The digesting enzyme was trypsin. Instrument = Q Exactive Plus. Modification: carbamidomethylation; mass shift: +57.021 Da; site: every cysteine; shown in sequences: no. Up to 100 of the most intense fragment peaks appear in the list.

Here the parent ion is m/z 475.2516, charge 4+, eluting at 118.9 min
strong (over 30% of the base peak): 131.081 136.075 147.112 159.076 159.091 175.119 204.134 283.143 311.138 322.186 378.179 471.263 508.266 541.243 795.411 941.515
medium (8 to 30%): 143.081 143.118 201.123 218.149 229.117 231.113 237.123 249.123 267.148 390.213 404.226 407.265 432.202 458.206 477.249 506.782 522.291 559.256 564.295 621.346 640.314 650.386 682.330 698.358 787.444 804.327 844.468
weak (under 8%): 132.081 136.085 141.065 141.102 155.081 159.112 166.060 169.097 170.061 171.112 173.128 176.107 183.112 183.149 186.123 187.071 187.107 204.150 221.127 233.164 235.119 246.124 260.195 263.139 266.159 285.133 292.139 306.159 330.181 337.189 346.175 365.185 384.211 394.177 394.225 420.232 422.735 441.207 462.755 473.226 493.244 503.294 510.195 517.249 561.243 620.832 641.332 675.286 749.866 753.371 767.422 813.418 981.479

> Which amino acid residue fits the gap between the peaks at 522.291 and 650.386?
The spacing of 128.095 matches lysine (K), whose residue mass is 128.095.

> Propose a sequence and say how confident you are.
YFFTVIDAPGHKDFIK [confident, 99%]

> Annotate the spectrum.
147.112 y_1 | 260.195 y_2 | 407.265 y_3 | 204.134 y_3^2+ | 522.291 y_4 | 650.386 y_5 | 787.444 y_6 | 394.225 y_6^2+ | 844.468 y_7 | 422.735 y_7^2+ | 941.515 y_8 | 471.263 y_8^2+ | 506.782 y_9^2+ | 564.295 y_10^2+ | 620.832 y_11^2+ | 311.138 b_2 | 458.206 b_3 | 559.256 b_4 | 541.243 b_4-H2O | 640.314 b_5-H2O | 283.143 a_2 | 141.102 int AP-CO | 155.081 int PG | 159.076 int DA-CO | 169.097 int AP | 173.128 int TV-CO | 183.112 int TV-H2O | 187.071 int DA | 201.123 int TV | 221.127 int FT-CO | 229.117 int ID | 231.113 int FT-H2O | 249.123 int FT | 266.159 int HK | 292.139 int PGH | 420.232 int PGHK | 682.330 int PGHKDF | 136.075 immonium Y

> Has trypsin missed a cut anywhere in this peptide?
The enzyme failed to cut after K12, giving a count of 1.

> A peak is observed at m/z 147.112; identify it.
The signal at m/z 147.112 is annotated y_1: the last residue (K), charge 1+.

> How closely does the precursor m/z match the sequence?
Calc. m/z 475.2516, error -0.1 ppm.